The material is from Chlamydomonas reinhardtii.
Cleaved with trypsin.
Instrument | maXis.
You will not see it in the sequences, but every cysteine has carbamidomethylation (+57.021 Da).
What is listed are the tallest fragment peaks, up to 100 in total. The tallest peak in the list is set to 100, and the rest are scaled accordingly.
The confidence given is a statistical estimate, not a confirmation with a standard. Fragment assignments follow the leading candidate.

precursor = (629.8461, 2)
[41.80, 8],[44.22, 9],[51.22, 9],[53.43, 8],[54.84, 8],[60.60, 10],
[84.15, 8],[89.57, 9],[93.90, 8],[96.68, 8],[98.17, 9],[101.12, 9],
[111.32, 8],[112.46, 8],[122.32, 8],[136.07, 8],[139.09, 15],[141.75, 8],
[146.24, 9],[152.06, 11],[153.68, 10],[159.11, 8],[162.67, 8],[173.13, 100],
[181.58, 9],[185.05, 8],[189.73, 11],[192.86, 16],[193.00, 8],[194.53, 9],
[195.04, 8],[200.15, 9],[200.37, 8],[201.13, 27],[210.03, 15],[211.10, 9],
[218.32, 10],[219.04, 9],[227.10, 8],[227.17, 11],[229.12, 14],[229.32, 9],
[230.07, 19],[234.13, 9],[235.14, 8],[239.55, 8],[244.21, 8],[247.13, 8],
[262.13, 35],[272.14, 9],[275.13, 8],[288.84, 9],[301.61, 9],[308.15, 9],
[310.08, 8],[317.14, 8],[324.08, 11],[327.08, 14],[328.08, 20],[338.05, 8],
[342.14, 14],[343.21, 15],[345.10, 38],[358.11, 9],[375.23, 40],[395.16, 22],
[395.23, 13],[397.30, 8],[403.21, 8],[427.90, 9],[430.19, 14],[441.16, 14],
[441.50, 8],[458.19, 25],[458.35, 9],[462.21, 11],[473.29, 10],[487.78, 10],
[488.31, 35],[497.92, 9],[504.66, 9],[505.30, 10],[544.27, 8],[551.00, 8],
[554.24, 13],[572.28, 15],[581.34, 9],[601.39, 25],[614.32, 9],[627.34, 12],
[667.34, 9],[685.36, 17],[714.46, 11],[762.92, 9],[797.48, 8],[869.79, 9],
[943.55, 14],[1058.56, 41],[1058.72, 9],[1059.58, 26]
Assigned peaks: 173.13 (a2), 201.13 (b2), 345.10 (int. DND), 375.23 (y3), 430.19 (b4), 488.31 (y4), 601.39 (y5), 714.46 (y6), 943.55 (y8), 1058.56 (y9)
What it could be:
- SIDNDILIIDK (low, 50%)
- SIDNDILLIDK (low, 50%)